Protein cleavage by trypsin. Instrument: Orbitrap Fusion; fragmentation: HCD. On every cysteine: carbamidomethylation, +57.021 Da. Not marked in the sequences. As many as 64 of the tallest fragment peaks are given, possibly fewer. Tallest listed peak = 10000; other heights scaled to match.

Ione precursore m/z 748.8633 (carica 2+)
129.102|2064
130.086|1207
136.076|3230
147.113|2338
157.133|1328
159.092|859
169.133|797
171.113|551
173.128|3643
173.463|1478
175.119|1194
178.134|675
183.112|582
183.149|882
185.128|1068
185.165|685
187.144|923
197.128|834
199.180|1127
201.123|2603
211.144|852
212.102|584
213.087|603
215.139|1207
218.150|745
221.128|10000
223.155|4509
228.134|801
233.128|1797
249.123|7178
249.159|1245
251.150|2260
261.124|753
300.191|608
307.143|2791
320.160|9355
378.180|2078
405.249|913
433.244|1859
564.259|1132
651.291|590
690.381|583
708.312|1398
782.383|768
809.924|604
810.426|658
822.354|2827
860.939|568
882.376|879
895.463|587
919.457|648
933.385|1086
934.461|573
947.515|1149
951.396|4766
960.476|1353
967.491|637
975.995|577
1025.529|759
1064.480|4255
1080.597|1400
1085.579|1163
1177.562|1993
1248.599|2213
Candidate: TFALIENGSWACK (confidence 0.99)
Elemental formula: C67H101N17O20S | Backbone bonds with an ion: 11 of 12 | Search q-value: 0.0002 | Residues whose order the peaks leave open: T1-F2
Peak labels: 221.13 (a2), 320.16 (b3), 249.12 (b2), 951.40 (y8), 1064.48 (y9), 822.35 (y7), 307.14 (y2), 147.11 (y1), 1248.60 (y11), 378.18 (y3), 129.10 (y1-H2O), 1177.56 (y10), 433.24 (b4), 708.31 (y6), 157.13 (internal AL-CO), 130.09 (y1-NH3), 564.26 (y4), 933.39 (y8-H2O), 185.13 (internal AL), 405.25 (a4), 159.09 (immonium W), 651.29 (y5)